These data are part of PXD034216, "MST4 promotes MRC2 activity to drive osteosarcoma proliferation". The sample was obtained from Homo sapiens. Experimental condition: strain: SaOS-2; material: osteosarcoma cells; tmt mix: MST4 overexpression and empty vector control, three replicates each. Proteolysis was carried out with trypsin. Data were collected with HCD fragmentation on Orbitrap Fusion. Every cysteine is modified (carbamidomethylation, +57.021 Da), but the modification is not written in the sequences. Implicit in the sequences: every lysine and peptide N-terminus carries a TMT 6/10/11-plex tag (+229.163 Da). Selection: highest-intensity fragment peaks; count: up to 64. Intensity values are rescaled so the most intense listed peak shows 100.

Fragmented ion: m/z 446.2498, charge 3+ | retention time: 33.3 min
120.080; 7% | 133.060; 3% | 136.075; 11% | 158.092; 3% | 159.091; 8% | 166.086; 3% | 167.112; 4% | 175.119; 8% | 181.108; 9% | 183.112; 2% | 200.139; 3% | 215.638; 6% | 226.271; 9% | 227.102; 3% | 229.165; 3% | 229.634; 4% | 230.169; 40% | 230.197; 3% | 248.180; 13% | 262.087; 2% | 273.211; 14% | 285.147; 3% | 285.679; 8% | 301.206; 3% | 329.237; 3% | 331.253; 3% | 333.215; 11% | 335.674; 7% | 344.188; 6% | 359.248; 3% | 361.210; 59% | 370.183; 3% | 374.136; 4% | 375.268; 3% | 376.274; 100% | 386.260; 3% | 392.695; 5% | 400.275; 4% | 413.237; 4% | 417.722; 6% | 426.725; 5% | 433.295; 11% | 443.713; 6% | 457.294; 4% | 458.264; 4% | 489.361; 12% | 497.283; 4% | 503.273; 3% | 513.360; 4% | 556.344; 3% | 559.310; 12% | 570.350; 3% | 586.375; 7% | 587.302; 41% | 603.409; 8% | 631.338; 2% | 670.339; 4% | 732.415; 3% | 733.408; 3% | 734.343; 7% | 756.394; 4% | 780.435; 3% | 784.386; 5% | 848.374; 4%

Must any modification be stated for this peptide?
Yes. What should be reported: oxidation on M4.

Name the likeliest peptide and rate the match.
MPEM[+15.9949]NIK
Est. probability: 0.99

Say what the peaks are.
| m/z | ion |
|---|---|
| 376.27 | y1 |
| 489.36 | y2 |
| 603.41 | y3 |
| 361.21 | b1 |
| 458.26 | b2 |
| 587.30 | b3 |
| 734.34 | b4 |
| 848.37 | b5 |
| 359.25 | y1-17 |
| 586.38 | y3-17 |
| 733.41 | y4-17 |
| 670.34 | b4-64 |
| 784.39 | b5-64 |
| 333.22 | a1 |
| 559.31 | a3 |
| 227.10 | int PE |
| 262.09 | int M[+15.9949]N |
| 374.14 | int PEM[+15.9949] |
| 230.17 | tag ion |

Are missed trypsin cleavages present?
It has none.

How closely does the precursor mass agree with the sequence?
Calc. m/z 446.2505, error -1.5 ppm.

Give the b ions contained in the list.
b1, b2, b3, b4 and b5.

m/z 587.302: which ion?
The signal at m/z 587.302 corresponds to b3, namely the first 3 residues (MPE), charge 1+.